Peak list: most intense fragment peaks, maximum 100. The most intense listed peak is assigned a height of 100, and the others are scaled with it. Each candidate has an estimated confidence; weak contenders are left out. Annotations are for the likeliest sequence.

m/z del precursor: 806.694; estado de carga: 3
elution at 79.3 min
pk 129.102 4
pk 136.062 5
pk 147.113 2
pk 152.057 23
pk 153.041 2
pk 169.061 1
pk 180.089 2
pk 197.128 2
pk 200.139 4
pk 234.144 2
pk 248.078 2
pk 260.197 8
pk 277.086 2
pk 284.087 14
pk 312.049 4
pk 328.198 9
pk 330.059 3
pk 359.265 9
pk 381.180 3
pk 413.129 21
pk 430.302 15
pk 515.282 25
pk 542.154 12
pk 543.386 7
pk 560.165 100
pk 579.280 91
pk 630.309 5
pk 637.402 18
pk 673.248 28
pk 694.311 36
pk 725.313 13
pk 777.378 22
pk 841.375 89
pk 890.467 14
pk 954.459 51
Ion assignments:
mz,ion
637.40,b6
430.30,y4
328.20,b3
359.27,y3
260.20,y2
543.39,y5
129.10,y1-18
200.14,b2
147.11,y1
Peptide call: AKQPVIGDQNS(+79.97)DS(+79.97)DEMLAVLK - 0.90
PTMs: phosphorylation on S11 and phosphorylation on S13
Formula: C95H162N26O41P2S
Calculated monoisotopic mass: 2417.0587 Da
Intensity explained: 12%
Bonds covered: 8 of 20
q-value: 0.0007
Protein: Transcriptional regulator ATRX (Atrx, Q61687)
Protein's organism: Mus musculus
Order not fixed by the main ion series: A1-K2, P4-I6, G7-M16

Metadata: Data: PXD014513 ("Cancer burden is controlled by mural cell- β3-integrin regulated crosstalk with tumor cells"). Origin (species): Mus musculus. The sample: extract: TiO2 phosphopeptide enrichment. The peptides come from proteins digested with trypsin. Measured on Q Exactive Plus.